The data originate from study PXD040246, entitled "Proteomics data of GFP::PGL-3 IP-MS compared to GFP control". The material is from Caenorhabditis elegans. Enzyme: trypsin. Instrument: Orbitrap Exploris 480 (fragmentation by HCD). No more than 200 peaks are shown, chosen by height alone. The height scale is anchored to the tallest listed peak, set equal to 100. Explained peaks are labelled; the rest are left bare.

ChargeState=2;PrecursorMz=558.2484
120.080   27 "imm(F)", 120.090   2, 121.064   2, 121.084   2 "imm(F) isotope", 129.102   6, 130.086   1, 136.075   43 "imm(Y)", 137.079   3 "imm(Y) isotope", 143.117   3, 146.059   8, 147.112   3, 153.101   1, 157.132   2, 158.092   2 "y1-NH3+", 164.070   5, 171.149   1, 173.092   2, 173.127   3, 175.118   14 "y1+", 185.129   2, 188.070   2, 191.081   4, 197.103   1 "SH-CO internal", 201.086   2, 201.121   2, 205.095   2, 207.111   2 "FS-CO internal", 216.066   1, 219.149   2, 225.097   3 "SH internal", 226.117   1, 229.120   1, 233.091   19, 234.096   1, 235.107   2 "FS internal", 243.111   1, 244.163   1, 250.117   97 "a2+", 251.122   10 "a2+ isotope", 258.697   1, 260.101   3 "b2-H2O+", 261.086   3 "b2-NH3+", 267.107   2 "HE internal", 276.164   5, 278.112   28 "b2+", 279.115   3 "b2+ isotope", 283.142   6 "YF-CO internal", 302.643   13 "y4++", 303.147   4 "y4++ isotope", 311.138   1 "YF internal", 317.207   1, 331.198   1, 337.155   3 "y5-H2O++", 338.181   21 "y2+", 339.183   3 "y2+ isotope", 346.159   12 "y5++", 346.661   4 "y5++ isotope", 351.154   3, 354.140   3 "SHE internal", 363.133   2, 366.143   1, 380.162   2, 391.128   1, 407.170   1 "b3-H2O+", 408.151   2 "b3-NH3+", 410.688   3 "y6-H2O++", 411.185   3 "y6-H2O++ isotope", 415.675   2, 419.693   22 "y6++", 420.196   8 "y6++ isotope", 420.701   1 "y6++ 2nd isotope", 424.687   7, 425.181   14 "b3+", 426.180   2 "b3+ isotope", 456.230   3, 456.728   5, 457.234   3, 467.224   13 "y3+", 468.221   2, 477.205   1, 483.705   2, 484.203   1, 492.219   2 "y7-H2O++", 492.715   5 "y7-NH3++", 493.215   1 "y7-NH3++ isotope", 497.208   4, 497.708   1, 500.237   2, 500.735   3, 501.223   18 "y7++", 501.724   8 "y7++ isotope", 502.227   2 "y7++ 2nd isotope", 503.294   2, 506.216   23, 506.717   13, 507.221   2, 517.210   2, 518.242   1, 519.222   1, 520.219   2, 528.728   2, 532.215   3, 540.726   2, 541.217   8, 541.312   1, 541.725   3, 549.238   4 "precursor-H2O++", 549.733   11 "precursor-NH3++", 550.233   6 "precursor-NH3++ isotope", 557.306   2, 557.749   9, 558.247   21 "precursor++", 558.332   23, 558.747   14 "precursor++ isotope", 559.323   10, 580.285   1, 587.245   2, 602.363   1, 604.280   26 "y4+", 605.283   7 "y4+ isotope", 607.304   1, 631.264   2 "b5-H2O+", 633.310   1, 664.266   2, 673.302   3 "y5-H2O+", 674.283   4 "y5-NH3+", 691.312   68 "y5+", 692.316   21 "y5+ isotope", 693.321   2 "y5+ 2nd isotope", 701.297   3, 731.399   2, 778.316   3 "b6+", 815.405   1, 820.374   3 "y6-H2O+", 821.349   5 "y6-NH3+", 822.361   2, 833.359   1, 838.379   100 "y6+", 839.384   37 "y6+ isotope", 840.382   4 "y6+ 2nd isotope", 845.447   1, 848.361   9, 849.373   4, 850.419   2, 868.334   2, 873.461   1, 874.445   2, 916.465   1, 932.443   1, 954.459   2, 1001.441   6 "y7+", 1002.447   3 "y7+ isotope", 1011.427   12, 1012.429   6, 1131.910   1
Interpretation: NYFSHEYR
P(correct): 0.99
Modified residues: none
Molecular formula: C51H66N14O15
Calculated monoisotopic mass: 1114.4832 Da
Intensity explained: 72%
Backbone bonds with an ion: 7 of 7
Species: Caenorhabditis elegans
Measured neutral mass: 1114.482 Da
Residues whose order the peaks leave open: none